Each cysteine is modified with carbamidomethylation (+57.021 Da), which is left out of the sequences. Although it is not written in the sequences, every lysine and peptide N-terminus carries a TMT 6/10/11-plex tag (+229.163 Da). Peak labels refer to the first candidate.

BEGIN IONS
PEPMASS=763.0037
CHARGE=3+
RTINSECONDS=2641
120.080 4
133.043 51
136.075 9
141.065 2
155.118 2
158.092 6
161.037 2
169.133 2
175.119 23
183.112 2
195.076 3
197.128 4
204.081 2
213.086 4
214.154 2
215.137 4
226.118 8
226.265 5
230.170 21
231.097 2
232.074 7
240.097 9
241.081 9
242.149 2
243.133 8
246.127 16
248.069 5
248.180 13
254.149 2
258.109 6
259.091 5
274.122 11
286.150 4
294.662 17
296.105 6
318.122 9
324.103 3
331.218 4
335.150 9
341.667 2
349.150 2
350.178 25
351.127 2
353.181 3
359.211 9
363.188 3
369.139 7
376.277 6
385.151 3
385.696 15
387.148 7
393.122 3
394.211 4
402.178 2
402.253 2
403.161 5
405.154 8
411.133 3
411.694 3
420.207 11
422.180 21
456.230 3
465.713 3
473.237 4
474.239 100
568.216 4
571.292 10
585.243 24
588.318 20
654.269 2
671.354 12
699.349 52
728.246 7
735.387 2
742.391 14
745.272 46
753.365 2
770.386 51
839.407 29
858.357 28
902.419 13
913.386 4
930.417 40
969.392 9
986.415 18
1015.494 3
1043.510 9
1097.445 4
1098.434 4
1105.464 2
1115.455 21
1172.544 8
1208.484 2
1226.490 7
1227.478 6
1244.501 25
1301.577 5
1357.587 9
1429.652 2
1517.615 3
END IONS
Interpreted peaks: {"y1 +R": 175.119, "y2 +C": 335.150, "y3 +S": 422.180, "y4 +Y": 585.243, "y5 +C": 745.272, "y6 +L": 858.357, "y7 +Q": 986.415, "y8 +E": 1115.455, "y9 +E": 1244.501, "y10 +I": 1357.587, "y11 +C": 1517.615, "b1 +E": 359.211, "b2 +D": 474.239, "b3 +P": 571.292, "b4 +Q": 699.349, "b5 +A": 770.386, "b6 +C": 930.417, "b8 +IE": 1172.544, "b9 +E": 1301.577, "b10 +Q": 1429.652, "y1-NH3": 158.092, "y2-NH3": 318.122, "y3-NH3": 405.154, "y4-NH3": 568.216, "y5-NH3": 728.246, "y7-NH3": 969.392, "y8-H2O": 1097.445, "y8-NH3": 1098.434, "y9-H2O": 1226.490, "y9-NH3": 1227.478, "b2-H2O": 456.230, "b5-NH3": 753.365, "b6-NH3": 913.386, "a1": 331.218, "a4": 671.354, "a5": 742.391, "a6": 902.419, "int. AC-CO": 204.081, "int. DP": 213.086, "int. QL-CO": 214.154, "int. IE-CO": 215.137, "int. PQ": 226.118, "int. EE-CO": 231.097, "int. AC": 232.074, "int. EQ-H2O": 240.097, "int. EE-H2O": 241.081, "int. QL": 242.149, "int. IE": 243.133, "int. CI-CO": 246.127, "int. SC": 248.069, "int. EQ": 258.109, "int. EE": 259.091, "int. CI": 274.122, "int. CY-CO": 296.105, "int. CY": 324.103, "int. EEQ-H2O": 369.139, "int. CIE-H2O": 385.151, "int. EEQ": 387.148, "int. CYS-H2O": 393.122, "int. QLC": 402.178, "int. CIE": 403.161, "int. CYS": 411.133, "Imm-C(cam)": 133.043, "Imm-Y": 136.075, "cleaved tag": 230.170}
Ranked matches: {"EDPQACIEEQLCYSCR": 0.99}
Chemical formula: C90[13C]4H148N25[15N]O34S3; Precursor mass error: -1.1 ppm; Backbone bonds with an ion: 15 of 15; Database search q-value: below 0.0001; Species: Homo sapiens

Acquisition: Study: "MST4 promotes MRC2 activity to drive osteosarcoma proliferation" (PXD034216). Species of origin: Homo sapiens. The study examines how the kinase MST4 drives osteosarcoma cell proliferation. SaOS-2 osteosarcoma cells overexpressing MST4 were compared with empty-vector control cells (three dish replicates each) by TMT-labelled quantitative proteomics, with follow-up PRM validation and siRNA knockdown of candidate proteins. Sample conditions: strain: SaOS-2; material: osteosarcoma cells; tmt mix: MST4 overexpression and empty vector control, three replicates each. The proteins underwent trypsin digestion. Instrument = Orbitrap Fusion; fragmentation = HCD.